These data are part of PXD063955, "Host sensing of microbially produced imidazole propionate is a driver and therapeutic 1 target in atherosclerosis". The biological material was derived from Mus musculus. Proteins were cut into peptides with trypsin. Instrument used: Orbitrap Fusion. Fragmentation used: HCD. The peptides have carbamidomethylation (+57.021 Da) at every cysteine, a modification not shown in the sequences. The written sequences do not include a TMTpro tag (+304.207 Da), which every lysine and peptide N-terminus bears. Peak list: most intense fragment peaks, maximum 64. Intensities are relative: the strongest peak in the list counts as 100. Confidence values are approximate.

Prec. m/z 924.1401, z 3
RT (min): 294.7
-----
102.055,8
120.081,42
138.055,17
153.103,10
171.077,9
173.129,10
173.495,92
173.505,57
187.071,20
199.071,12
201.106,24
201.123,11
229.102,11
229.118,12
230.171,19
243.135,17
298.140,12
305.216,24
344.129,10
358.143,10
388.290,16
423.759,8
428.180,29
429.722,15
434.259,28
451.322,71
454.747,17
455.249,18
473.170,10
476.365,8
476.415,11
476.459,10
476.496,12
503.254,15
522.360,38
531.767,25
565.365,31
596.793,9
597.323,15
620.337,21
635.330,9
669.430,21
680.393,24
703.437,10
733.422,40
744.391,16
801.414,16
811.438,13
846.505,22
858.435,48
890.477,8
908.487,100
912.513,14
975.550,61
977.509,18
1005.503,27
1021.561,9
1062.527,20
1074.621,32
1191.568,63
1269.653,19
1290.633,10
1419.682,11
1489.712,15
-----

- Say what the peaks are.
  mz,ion
451.322,y(1)
975.550,b(5)
120.081,imm(F)
733.422,b(3)
522.360,y(2)
1074.621,b(6)
428.180,internal PGSAD
434.259,b(1)
305.216,intact tag
846.505,b(4)
620.337,b(2)
669.430,y(3)
1269.653,y(8)
912.513,y(5)
473.170,internal DPME
344.129,internal DPM
358.143,internal PME
635.330,y(8)^2
102.055,imm(E)

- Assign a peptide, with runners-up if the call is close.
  {"EWLIEVPGSADPMEDQFAK": 0.90}
Looks chimeric with: EYFGGFGEVESIELPMDNK/3 at m/z 923.80, with y(2) 565.365, b(2) 597.323, y(3) 680.393, b(3) 744.391, b(4) 801.414, y(4) 811.438, b(5) 858.435, y(5) 908.487, b(6) 1005.503, b(7) 1062.527, b(8) 1191.568, b(9) 1290.633, b(10) 1419.682